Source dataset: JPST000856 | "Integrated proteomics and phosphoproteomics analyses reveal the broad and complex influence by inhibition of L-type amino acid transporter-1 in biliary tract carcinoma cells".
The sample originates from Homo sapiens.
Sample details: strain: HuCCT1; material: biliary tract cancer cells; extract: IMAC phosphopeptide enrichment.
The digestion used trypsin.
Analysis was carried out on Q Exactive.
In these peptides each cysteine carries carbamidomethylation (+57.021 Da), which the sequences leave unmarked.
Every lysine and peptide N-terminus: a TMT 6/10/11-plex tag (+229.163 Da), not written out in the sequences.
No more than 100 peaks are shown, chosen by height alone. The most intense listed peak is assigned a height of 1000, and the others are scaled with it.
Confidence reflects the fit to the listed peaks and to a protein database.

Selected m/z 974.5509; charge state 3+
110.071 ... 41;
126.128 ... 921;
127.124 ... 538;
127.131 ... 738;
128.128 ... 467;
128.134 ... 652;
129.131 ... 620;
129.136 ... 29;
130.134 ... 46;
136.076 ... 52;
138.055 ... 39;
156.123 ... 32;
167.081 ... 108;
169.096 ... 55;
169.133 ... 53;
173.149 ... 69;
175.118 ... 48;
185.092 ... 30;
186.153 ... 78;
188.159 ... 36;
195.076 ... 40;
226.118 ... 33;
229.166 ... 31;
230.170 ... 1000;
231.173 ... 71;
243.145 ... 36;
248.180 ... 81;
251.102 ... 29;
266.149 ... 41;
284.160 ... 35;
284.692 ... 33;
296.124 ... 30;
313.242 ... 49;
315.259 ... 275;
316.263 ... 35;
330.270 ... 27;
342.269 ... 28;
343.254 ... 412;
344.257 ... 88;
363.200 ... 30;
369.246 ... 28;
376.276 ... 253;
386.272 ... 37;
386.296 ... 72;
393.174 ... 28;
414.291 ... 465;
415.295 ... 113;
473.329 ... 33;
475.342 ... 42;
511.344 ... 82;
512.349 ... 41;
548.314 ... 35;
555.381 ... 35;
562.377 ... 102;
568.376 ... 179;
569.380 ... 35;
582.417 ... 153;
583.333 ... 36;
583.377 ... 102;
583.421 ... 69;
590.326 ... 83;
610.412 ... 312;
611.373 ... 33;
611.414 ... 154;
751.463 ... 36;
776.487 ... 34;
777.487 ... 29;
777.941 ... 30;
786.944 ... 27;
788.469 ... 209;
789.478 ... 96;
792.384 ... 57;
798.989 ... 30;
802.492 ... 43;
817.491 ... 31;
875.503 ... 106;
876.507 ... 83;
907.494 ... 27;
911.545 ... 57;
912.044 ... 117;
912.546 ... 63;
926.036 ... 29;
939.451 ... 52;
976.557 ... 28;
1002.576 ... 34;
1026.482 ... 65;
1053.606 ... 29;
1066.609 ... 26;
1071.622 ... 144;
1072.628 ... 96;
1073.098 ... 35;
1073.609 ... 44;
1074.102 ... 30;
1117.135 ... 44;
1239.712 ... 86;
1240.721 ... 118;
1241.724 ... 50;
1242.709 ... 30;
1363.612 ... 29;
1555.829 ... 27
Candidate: LAPVPS[+79.9663]PEPQKPAPVSPESVK 0.99
Modifications: phosphorylation on S6 | Mass error: +0.9 ppm | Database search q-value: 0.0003 | Measured neutral mass: 2920.631 Da
Explained peaks:
126.128: reporter ion
127.124: reporter ion
127.131: reporter ion
128.128: reporter ion
128.134: reporter ion
129.131: reporter ion
129.136: reporter ion
130.134: reporter ion
230.170: intact tag
231.173: intact tag 13C
266.149: internal PAP
284.160: internal PVS
315.259: a1
316.263: a1 13C
343.254: b1
344.257: b1 13C
376.276: y1
386.296: a2
414.291: b2
415.295: b2 13C
475.342: y2
511.344: b3
512.349: b3 13C
562.377: y3
582.417: a4
583.377: internal PQK
583.421: a4 13C
610.412: b4
611.414: b4 13C
751.463: internal PQKPA
776.487: b6-H3PO4
777.487: b6-H3PO4 13C
788.469: y5
789.478: y5 13C
798.989: y11++
875.503: y6
876.507: y6 13C
911.545: y13++
912.044: y13++ 13C
912.546: y13++ 13C2
1002.576: b8-H3PO4
1053.606: y8-H2O
1071.622: y8
1072.628: y8 13C
1239.712: y10
1240.721: y10 13C
1241.724: y10 13C2